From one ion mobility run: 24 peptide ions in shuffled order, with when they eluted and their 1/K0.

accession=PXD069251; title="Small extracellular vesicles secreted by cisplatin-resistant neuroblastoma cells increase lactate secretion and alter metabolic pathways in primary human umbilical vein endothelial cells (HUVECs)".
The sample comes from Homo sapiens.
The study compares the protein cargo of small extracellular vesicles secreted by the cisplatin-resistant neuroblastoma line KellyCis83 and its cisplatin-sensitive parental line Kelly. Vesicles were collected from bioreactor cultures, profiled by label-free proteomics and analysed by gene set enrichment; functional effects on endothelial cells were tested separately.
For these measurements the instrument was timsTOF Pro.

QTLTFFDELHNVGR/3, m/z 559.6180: 40.0 min, 1/K0 0.856
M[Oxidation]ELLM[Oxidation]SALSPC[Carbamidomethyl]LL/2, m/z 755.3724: 53.0 min, 1/K0 1.017
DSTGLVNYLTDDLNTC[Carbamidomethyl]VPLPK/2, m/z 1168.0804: 53.9 min, 1/K0 1.243
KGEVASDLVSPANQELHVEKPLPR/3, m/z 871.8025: 26.6 min, 1/K0 0.986
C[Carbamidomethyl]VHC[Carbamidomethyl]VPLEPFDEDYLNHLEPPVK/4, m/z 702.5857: 42.8 min, 1/K0 0.937
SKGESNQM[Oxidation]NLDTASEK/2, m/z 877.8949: 9.3 min, 1/K0 1.058
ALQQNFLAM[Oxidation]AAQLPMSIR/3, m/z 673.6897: 50.5 min, 1/K0 0.946
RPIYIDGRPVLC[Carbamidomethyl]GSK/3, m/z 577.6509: 21.1 min, 1/K0 0.870
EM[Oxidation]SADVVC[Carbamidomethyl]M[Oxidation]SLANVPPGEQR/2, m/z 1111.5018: 30.0 min, 1/K0 1.183
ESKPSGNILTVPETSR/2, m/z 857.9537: 22.6 min, 1/K0 1.067
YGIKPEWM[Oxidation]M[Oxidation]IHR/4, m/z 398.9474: 22.0 min, 1/K0 0.749
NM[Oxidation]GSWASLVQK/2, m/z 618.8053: 28.0 min, 1/K0 0.919
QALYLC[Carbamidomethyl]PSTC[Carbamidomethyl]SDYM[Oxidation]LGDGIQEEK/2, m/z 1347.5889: 37.9 min, 1/K0 1.298
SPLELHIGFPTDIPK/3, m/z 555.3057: 43.2 min, 1/K0 0.849
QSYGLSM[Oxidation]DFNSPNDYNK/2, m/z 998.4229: 27.8 min, 1/K0 1.130
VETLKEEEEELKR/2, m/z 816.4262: 17.7 min, 1/K0 1.083
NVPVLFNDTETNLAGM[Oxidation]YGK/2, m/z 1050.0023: 41.1 min, 1/K0 1.208
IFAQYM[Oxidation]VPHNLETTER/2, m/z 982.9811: 28.9 min, 1/K0 1.189
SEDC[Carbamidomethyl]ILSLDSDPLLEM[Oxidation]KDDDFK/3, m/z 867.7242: 44.9 min, 1/K0 0.941
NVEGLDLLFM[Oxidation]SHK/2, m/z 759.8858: 39.5 min, 1/K0 1.072
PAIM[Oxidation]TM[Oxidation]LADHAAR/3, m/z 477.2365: 16.0 min, 1/K0 0.770
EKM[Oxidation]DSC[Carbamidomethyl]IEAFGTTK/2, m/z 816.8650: 18.2 min, 1/K0 1.058
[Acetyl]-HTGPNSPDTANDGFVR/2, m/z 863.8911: 20.2 min, 1/K0 1.057
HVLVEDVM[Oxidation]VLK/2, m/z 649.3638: 28.3 min, 1/K0 0.983